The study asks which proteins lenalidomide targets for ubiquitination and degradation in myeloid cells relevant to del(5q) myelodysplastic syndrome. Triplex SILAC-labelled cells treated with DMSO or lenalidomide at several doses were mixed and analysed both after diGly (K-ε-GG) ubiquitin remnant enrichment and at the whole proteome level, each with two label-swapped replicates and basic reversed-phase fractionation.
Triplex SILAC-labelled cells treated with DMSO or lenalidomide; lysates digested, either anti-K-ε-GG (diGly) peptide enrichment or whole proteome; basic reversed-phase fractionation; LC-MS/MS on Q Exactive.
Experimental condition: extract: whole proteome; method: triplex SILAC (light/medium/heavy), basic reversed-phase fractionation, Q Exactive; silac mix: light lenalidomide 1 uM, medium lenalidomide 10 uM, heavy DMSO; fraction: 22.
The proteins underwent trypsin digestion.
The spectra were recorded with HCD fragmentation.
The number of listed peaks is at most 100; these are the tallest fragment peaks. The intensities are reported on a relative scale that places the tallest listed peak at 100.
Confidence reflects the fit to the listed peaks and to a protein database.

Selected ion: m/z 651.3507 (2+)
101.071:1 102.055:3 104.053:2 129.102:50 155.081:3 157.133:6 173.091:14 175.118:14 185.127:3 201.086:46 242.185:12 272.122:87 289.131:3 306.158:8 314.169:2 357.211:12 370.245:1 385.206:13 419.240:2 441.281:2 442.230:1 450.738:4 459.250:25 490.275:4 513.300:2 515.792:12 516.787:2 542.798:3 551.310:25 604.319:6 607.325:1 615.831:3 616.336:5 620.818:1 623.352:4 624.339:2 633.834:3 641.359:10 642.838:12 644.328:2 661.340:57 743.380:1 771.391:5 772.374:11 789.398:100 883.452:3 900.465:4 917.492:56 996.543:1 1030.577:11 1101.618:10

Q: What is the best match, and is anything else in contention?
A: AEALKQGNAIMR
Est. probability: 0.99

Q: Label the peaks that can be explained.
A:
- y1, 175.118
- y2, 306.158
- y3, 419.240
- y4, 490.275
- y5, 604.319
- y6, 661.340
- y7, 789.398
- y8, 917.492
- y8++, 459.250
- y9, 1030.577
- y9++, 515.792
- y10, 1101.618
- y10++, 551.310
- y11++, 615.831
- b2, 201.086
- b3, 272.122
- b4, 385.206
- b5, 513.300
- b6, 641.359
- b9, 883.452
- b9++, 442.230
- b10, 996.543
- y2-NH3, 289.131
- y7-NH3, 772.374
- y8-NH3, 900.465
- y8-NH3++, 450.738
- y10-NH3++, 542.798
- b6-H2O, 623.352
- a2, 173.091
- a4, 357.211
- precursor-NH3++, 642.838
- internal AL-CO, 157.133
- internal AL, 185.127
- internal LK, 242.185
- internal EAL, 314.169
- internal LKQ, 370.245
- internal ALKQ, 441.281
- imm(Q), 101.071
- imm(E), 102.055
- imm(M), 104.053
- y11++ isotope, 616.336

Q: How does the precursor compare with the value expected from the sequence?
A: Theory gives m/z 651.3534; the error is then -4.1 ppm.

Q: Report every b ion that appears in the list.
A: b2, b3, b4, b5, b6, b9 and b10.